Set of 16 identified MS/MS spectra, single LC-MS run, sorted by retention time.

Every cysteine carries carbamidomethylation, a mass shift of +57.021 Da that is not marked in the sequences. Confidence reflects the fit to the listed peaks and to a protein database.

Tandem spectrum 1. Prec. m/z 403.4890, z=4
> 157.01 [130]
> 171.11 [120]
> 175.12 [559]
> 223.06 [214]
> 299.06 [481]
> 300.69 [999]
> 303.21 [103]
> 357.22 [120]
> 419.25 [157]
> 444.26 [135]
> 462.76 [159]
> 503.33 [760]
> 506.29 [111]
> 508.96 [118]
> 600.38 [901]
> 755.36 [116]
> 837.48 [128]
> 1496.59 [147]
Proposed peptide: SSLRPLKNDPTVKR
ID confidence: 90%
PTMs: none
Ions assigned:
mz,ion
175.12,y1
303.21,y2
503.33,y4
600.38,y5
300.69,y5²⁺
444.26,b4
506.29,b9²⁺
357.22,internal SLR

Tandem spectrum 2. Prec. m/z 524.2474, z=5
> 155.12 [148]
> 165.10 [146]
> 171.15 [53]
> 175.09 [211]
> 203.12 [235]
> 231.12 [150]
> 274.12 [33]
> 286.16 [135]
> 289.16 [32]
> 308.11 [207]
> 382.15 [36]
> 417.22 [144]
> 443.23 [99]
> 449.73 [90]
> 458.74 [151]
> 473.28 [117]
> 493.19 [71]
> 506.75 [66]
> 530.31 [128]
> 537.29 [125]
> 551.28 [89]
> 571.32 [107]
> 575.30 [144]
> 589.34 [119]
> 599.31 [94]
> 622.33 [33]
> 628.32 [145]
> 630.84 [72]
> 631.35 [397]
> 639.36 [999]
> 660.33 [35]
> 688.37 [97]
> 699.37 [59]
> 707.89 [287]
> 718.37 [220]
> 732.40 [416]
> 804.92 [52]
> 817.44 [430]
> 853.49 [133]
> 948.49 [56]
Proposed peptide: FCGQENSADGHHPGNRPLLSPGNR
ID confidence: 90%
PTMs: only the fixed ones
Ions assigned:
mz,ion
289.16,y2
443.23,y4
853.49,y8
639.36,y12²⁺
707.89,y13²⁺
804.92,y15²⁺
575.30,y16³⁺
308.11,b2
493.19,b4
630.84,y12-NH3²⁺
699.37,y13-NH3²⁺

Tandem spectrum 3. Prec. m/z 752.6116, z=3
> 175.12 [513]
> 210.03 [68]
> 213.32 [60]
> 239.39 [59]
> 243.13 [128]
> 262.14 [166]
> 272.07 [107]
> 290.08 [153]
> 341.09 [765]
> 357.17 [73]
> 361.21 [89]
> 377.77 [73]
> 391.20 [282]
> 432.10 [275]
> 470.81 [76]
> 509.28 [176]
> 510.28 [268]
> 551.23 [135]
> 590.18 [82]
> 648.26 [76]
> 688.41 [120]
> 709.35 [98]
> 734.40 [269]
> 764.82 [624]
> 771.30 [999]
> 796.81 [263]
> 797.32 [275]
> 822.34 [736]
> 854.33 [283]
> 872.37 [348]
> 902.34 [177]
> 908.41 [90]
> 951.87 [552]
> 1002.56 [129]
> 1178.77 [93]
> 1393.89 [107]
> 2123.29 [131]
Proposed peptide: ECCVDGM(ox)RDNTMGYTCDR
ID confidence: 85%
Other contenders: something else (15%)
PTMs: oxidation on M7
Ions assigned:
mz,ion
175.12,y1
551.23,y4
771.30,y6
902.34,y7
796.81,y13²⁺
854.33,y14²⁺
290.08,b2
764.82,y13-CH4SO²⁺
272.07,b2-H2O
432.10,b3-H2O

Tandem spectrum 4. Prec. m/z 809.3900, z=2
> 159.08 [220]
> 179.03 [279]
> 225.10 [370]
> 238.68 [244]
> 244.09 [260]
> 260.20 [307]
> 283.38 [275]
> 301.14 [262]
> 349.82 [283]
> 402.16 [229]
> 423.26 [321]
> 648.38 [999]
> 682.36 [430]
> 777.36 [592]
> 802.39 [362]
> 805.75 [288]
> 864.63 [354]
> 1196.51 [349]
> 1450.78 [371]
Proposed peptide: SADQASKQTYDYLK
ID confidence: 90%
PTMs: none
Ions assigned:
mz,ion
260.20,y2
423.26,y3
802.39,y6
159.08,b2
402.16,b4

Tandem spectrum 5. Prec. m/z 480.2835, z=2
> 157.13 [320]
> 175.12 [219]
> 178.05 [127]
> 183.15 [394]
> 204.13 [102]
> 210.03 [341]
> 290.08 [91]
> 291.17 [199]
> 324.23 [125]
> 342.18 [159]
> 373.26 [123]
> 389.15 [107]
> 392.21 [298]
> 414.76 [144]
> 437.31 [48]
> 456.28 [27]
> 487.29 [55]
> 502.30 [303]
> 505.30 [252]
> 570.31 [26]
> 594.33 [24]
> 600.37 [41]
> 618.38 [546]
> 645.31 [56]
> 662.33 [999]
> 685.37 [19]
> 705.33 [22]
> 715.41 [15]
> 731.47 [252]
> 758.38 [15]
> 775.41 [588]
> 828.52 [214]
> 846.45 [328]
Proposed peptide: MPIILTSGK
ID confidence: 99%
PTMs: none
Ions assigned:
mz,ion
204.13,y2
291.17,y3
392.21,y4
505.30,y5
618.38,y6
731.47,y7
828.52,y8
414.76,y8²⁺
342.18,b3
487.29,y5-H2O
600.37,y6-H2O
324.23,internal PII
437.31,internal PIIL
Looks chimeric with: LAICEVVR [z=2] - y1 175.12, y3 373.26, y4 502.30, y5 662.33, y6 775.41, y7 846.45

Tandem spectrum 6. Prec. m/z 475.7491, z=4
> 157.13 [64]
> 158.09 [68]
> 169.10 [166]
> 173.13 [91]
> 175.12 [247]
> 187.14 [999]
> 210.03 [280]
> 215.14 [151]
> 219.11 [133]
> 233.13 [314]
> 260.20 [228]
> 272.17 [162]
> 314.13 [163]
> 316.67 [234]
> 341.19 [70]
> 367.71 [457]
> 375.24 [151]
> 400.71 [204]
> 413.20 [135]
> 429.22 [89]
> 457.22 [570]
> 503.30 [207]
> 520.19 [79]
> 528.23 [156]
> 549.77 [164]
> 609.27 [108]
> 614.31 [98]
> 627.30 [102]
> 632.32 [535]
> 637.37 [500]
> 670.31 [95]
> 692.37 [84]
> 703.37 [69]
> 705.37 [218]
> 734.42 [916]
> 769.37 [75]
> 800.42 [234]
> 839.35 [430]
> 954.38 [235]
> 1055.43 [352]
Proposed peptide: VPTDVDAAFAIPAPGHHGK
ID confidence: 90%
PTMs: none
Ions assigned:
mz,ion
341.19,y3
632.32,y6
316.67,y6²⁺
703.37,y7
800.42,y8
400.71,y8²⁺
413.20,b4
627.30,b6
769.37,b8

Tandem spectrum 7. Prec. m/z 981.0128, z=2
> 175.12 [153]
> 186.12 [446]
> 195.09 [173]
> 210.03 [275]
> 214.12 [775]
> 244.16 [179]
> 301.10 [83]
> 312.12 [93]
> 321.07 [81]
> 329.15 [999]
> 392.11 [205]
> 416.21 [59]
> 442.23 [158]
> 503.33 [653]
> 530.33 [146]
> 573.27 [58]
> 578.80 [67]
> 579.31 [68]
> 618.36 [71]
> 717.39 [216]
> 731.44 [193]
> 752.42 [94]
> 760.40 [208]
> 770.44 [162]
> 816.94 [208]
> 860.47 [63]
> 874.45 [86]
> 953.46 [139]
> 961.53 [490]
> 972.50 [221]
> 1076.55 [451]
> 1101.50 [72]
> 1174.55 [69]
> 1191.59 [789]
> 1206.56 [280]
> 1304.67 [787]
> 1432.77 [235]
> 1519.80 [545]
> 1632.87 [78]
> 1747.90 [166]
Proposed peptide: NVDISKLDDTEIDKTVR
ID confidence: 99%
PTMs: none
Ions assigned:
mz,ion
175.12,y1
503.33,y4
618.36,y5
731.44,y6
860.47,y7
961.53,y8
1076.55,y9
1191.59,y10
1304.67,y11
1432.77,y12
1519.80,y13
760.40,y13²⁺
1632.87,y14
816.94,y14²⁺
1747.90,y15
874.45,y15²⁺
214.12,b2
329.15,b3
442.23,b4
770.44,b7
1174.55,y10-NH3
312.12,b3-NH3
752.42,b7-H2O
186.12,a2
972.50,prec-NH3²⁺

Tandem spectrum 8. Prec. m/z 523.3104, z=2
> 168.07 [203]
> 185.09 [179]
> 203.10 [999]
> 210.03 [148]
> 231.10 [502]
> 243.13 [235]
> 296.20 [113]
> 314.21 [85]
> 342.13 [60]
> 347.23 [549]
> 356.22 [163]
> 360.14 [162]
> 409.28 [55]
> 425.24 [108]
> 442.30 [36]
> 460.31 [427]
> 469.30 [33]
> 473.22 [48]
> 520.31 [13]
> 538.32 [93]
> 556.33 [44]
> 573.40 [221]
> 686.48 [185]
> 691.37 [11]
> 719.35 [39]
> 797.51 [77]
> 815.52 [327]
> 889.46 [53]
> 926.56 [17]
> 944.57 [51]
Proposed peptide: TEELIISLK
ID confidence: 99%
PTMs: none
Ions assigned:
mz,ion
347.23,y3
460.31,y4
573.40,y5
686.48,y6
815.52,y7
944.57,y8
231.10,b2
360.14,b3
473.22,b4
442.30,y4-H2O
797.51,y7-H2O
926.56,y8-H2O
342.13,b3-H2O
203.10,a2
243.13,internal EL
296.20,internal IIS-H2O
314.21,internal IIS
356.22,internal ELI
469.30,internal ELII

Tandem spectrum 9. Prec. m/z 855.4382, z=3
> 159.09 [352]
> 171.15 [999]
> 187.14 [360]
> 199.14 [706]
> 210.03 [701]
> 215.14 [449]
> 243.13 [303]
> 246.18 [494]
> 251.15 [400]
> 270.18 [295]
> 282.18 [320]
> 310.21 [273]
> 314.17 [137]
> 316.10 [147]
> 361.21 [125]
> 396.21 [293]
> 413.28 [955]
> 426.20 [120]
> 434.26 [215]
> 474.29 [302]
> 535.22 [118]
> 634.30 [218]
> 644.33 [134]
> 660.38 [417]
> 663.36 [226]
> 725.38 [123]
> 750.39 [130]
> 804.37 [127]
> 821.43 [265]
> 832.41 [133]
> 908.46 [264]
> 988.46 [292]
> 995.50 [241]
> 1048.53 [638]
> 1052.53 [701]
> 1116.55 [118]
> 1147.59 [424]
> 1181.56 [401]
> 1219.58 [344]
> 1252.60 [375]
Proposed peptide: VVAYYHVDKNEVVSDSVWIDVK
ID confidence: 90%
PTMs: none
Ions assigned:
mz,ion
246.18,y2
361.21,y3
474.29,y4
1048.53,y9
1147.59,y10
199.14,b2
270.18,b3
171.15,a2
159.09,imm. W

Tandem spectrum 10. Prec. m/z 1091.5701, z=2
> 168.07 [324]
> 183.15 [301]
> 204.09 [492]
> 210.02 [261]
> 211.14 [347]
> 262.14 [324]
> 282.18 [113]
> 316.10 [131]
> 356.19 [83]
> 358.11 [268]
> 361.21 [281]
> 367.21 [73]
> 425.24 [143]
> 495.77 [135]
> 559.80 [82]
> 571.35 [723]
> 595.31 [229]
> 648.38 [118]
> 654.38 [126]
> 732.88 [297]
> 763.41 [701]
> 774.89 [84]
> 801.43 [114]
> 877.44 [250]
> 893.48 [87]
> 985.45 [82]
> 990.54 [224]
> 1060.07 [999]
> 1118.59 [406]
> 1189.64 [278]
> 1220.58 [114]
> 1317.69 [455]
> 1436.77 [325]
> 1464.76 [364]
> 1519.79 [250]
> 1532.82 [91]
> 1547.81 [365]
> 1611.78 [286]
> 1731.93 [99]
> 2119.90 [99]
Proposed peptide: (pyro)-QVRPIADNLQAQFM(ox)PLVDK
ID confidence: 99%
PTMs: cyclisation to pyroglutamate on the N-terminus and oxidation on M14
Ions assigned:
mz,ion
262.14,y2
361.21,y3
571.35,y5
367.21,b3
648.38,b6
763.41,b7
877.44,b8
990.54,b9
495.77,b9²⁺
1118.59,b10
559.80,b10²⁺
1189.64,b11
595.31,b11²⁺
1317.69,b12
1464.76,b13
732.88,b13²⁺
1611.78,b14
654.38,y6-CH4SO
1436.77,a13
183.15,internal PI-CO
211.14,internal PI
282.18,internal PIA
356.19,internal NLQ
425.24,internal PLVD

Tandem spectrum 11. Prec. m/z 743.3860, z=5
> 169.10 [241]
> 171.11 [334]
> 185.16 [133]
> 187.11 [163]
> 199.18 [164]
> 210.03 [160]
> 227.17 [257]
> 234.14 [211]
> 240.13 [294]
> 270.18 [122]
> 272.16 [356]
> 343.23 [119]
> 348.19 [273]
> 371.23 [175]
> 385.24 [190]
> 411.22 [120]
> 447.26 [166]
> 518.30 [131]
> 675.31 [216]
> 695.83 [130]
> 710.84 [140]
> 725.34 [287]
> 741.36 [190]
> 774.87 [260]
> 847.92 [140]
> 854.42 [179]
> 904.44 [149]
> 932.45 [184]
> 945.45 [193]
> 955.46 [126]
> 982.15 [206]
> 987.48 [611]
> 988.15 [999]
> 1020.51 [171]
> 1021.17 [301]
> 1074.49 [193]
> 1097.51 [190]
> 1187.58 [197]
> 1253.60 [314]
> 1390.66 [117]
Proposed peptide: GIVSALIVPALEEEKNKDMATLHGVCGTNFAVNSK
ID confidence: 90%
PTMs: only the fixed ones
Ions assigned:
mz,ion
234.14,y2
348.19,y3
447.26,y4
518.30,y5
1097.51,y10
1253.60,y12
1390.66,y13
695.83,y13²⁺
987.48,y27³⁺
1020.51,y28³⁺
171.11,b2
270.18,b3
272.16,internal SAL
371.23,internal IVSA
385.24,internal SALI
411.22,internal PALE

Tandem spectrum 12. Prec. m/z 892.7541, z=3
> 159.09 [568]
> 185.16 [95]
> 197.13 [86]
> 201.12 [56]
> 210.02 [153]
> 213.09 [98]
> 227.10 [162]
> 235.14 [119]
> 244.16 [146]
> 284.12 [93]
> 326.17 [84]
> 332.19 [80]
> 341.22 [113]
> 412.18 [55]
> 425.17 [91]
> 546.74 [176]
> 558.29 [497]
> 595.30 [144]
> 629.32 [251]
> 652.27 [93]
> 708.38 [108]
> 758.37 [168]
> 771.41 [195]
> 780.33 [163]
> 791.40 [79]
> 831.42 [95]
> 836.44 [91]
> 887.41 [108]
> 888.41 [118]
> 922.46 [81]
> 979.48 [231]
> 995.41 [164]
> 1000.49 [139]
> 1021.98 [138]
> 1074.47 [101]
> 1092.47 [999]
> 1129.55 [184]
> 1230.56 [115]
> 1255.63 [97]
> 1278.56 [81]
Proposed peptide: APEVFNLPSFCEGVELEEAPEGQK
ID confidence: 90%
PTMs: only the fixed ones
Ions assigned:
mz,ion
332.19,y3
558.29,y5
629.32,y6
758.37,y7
887.41,y8
1000.49,y9
1129.55,y10
771.41,b7
284.12,internal PEG
326.17,internal PEV
412.18,internal PEGQ

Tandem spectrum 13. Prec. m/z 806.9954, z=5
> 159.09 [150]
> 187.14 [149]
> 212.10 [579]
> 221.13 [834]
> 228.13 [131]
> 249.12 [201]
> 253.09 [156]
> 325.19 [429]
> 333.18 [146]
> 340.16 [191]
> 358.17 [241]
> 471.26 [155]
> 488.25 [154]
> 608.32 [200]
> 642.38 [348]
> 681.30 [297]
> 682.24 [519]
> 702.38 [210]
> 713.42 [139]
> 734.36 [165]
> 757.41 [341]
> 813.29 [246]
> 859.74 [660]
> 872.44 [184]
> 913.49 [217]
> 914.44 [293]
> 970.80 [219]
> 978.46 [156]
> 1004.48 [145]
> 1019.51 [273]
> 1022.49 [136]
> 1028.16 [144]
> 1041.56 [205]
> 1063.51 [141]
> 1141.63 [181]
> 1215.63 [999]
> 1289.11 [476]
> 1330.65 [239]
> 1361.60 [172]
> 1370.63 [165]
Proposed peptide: TFPNLYTLATGLYPESHGIVGNSMHDPVFDANFHLR
ID confidence: 90%
PTMs: none
Ions assigned:
mz,ion
757.41,y6
872.44,y7
1019.51,y8
1215.63,y10
608.32,y10²⁺
1330.65,y11
734.36,y12²⁺
978.46,y17²⁺
1063.51,y19²⁺
249.12,b2
221.13,a2
325.19,internal PNL
358.17,internal VGNS
488.25,internal PNLY
702.38,internal PNLYTL

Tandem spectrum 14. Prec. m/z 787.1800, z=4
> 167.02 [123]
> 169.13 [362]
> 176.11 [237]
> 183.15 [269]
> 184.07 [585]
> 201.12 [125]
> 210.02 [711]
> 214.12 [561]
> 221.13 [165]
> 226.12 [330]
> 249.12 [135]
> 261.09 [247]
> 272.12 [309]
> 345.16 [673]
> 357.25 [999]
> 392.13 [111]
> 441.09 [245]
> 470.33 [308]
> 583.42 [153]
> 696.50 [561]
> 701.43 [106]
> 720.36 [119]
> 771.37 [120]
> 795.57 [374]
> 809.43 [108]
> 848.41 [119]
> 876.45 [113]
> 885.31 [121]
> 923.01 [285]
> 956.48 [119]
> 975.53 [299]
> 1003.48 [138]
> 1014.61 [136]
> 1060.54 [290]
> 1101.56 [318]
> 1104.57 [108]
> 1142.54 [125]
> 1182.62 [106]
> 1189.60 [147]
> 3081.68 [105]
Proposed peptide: FTEDKVQVLELPYRGDDITMVLILPLK
ID confidence: 90%
PTMs: none
Ions assigned:
mz,ion
357.25,y3
470.33,y4
583.42,y5
696.50,y6
795.57,y7
249.12,b2
720.36,b6
848.41,b7
1189.60,b10
1003.48,b17²⁺
1101.56,b19-H2O²⁺
221.13,a2

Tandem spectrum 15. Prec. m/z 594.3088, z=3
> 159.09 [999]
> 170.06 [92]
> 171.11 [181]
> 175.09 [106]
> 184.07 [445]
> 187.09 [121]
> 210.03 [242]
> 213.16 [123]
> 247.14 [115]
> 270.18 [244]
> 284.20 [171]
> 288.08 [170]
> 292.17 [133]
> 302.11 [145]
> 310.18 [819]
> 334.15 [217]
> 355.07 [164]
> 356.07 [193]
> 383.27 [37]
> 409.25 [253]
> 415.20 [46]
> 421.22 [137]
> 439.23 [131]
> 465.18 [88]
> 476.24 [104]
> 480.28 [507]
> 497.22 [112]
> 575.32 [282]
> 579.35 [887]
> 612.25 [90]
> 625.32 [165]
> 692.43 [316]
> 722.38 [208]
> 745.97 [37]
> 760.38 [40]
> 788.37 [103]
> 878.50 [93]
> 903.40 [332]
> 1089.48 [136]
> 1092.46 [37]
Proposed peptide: KYFWYDWIVAVYK
ID confidence: 99%
PTMs: none
Ions assigned:
mz,ion
310.18,y2
409.25,y3
480.28,y4
579.35,y5
692.43,y6
878.50,y7
292.17,b2
439.23,b3
625.32,b4
788.37,b5
903.40,b6
1089.48,b7
421.22,b3-H2O
760.38,a5
171.11,internal VA
213.16,internal IV
270.18,internal VAV
284.20,internal IVA
302.11,internal DW
334.15,internal FW
383.27,internal IVAV
415.20,internal DWI
465.18,internal WYD
497.22,internal YFW
612.25,internal FWYD
159.09,imm. W

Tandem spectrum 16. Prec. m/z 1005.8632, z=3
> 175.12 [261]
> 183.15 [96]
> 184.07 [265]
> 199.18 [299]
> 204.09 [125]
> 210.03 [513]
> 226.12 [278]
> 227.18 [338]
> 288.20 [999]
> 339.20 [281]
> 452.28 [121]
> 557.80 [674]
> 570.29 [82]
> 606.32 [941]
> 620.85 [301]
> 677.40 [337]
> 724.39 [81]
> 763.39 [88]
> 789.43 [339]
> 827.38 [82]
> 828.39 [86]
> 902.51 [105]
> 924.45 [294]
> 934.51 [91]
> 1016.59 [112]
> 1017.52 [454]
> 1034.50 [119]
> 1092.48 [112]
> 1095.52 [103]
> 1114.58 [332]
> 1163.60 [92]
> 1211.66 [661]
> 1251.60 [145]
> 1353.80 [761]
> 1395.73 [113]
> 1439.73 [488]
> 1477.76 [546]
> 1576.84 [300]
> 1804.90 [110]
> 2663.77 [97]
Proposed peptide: IIAFIDQVREYEVPMPPPEAIFGDLR
ID confidence: 90%
PTMs: none
Ions assigned:
mz,ion
175.12,y1
288.20,y2
1017.52,y9
1114.58,y10
557.80,y10²⁺
1211.66,y11
606.32,y11²⁺
1439.73,y13
227.18,b2
1477.76,b12
1576.84,b13
1804.90,b15
199.18,a2

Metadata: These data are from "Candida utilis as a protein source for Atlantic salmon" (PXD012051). Sample species: Salmo salar. Sample conditions: material: blood plasma. The sample was digested using trypsin. Acquired on Q Exactive.